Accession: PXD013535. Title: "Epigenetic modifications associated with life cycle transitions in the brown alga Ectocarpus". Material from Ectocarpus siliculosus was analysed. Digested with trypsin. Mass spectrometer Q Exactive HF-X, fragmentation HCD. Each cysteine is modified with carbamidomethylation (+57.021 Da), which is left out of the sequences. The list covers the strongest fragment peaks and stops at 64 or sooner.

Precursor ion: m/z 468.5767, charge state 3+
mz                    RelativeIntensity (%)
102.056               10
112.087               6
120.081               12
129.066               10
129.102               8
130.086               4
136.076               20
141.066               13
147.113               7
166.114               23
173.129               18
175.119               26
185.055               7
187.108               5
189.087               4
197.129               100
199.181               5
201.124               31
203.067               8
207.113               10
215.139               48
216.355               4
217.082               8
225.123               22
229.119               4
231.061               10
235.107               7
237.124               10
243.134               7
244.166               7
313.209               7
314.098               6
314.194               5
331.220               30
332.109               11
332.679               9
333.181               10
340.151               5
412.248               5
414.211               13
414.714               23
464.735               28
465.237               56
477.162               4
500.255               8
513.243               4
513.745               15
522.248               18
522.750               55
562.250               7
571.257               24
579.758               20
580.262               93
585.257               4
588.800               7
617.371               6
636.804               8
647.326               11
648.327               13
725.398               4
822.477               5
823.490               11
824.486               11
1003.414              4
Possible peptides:
  SLDVTYHVVEGGK (90%)
Mods: none
Chemical formula: C62H98N16O21
Monoisotopic mass: 1402.7092 Da
Precursor mass error: -0.7 ppm
Explained intensity: 11%
Source protein: Heat shock protein 40 (Hsp, D8LIJ8)
Position in protein: 264-276
Protein's organism: Ectocarpus siliculosus
Precursor neutral mass: 1402.708 Da
Matched peaks: {"147.113": "y1", "725.398": "y7", "201.124": "b2", "129.102": "y1-18", "130.086": "y1-17", "187.108": "y2-17", "173.129": "a2", "102.056": "immonium E", "136.076": "immonium Y"}